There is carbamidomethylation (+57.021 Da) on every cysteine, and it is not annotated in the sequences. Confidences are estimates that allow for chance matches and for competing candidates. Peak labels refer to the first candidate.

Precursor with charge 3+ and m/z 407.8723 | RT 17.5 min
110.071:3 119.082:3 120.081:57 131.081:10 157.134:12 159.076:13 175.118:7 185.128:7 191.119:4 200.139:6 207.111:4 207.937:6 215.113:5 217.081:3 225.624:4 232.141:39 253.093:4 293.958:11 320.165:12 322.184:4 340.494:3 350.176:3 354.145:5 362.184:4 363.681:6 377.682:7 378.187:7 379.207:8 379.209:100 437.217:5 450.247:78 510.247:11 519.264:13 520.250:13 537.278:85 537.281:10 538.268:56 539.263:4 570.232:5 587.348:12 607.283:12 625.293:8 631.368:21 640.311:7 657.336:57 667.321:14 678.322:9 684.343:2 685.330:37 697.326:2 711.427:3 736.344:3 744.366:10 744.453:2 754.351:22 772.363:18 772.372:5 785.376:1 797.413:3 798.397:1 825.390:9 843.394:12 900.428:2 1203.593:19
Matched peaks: imm H at 110.071, imm F at 120.081, SA-28 internal at 131.081, a2 at 157.134, SA internal at 159.076, y1 at 175.118, b2 at 185.128, y2-17 at 215.113, DT internal at 217.081, y4^2 at 225.624, y2 at 232.141, HD internal at 253.093, b3 at 322.184, y3-17 at 362.184, b7-18^2 at 377.682, y3 at 379.209, b4 at 437.217, y4 at 450.247, y9-18^2 at 510.247, y5-18 at 519.264, b5-18 at 520.250, y5 at 537.278, b5 at 538.268, a6 at 657.336, b6-18 at 667.321, y6 at 684.343, b6 at 685.330, a7 at 744.366, b7-18 at 754.351, b7 at 772.363, b8-18 at 825.390, b8 at 843.394, y8 at 900.428
Peptide matches:
* ALHDTFSAFGR	99%
Modifications: none; Formula: C55H80N16O16; Calculated mass: 1220.5938 Da; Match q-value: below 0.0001; Measured neutral mass: 1220.595 Da

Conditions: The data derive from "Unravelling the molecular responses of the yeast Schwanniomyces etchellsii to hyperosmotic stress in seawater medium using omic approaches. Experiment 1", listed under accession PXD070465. Sample details: organism: Schwanniomyces etchellsii; strain: CECT 11406; material: yeast cells. Digestion: trypsin. Instrument: TripleTOF 6600+.